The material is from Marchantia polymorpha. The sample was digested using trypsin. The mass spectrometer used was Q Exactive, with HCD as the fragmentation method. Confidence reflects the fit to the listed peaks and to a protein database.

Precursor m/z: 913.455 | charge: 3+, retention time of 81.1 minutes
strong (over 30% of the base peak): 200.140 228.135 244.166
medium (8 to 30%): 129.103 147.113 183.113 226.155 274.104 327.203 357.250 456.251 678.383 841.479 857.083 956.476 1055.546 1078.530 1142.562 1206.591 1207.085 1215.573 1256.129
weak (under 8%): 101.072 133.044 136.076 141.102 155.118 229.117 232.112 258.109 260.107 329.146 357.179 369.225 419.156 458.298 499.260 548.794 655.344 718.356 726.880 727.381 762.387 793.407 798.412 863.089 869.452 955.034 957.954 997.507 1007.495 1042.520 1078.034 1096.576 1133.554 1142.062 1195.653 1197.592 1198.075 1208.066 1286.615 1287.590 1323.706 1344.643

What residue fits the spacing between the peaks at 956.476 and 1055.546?
The interval measures 99.070 and matches valine (V), residue mass 99.068.

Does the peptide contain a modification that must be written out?
Yes, it bears carbamidomethylation on C15.

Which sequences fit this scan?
{"NIVEQAAVRDVQEAC[Carbamidomethyl]VYDGYTLPK": "99%"}

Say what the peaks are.
101.07,Imm-Q
129.10,y(1)-18
133.04,Imm-C(cam)
136.08,Imm-Y
147.11,y(1)
200.14,a(2)
226.16,y(2)-18
228.14,b(2)
229.12,int VE
232.11,int C[Carbamidomethyl]V-28
244.17,y(2)
258.11,int EQ
260.11,int C[Carbamidomethyl]V
327.20,b(3)
329.15,int EQA
357.18,int VEQ
357.25,y(3)
456.25,b(4)
458.30,y(4)
548.79,b(10)^2
655.34,b(6)
678.38,y(6)
718.36,b(13)-17^2
726.88,b(13)^2
727.38,b(13)^2 iso1
762.39,b(14)^2
793.41,y(7)
956.48,y(8)
1042.52,y(18)^2
1055.55,y(9)
1078.03,y(19)^2
1078.53,y(19)^2 iso1
1096.58,b(10)
1133.55,y(20)-17^2
1142.06,y(20)^2
1142.56,y(20)^2 iso1
1195.65,b(11)
1197.59,y(21)-18^2
1198.08,y(21)-17^2
1206.59,y(21)^2
1207.09,y(21)^2 iso1
1215.57,y(10)
1256.13,y(22)^2
1286.62,y(11)
1323.71,b(12)

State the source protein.
40S ribosomal protein S26 (AXG93_4542s1550, A0A176W0N5), residues 43 to 66.

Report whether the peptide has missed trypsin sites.
1: after R9.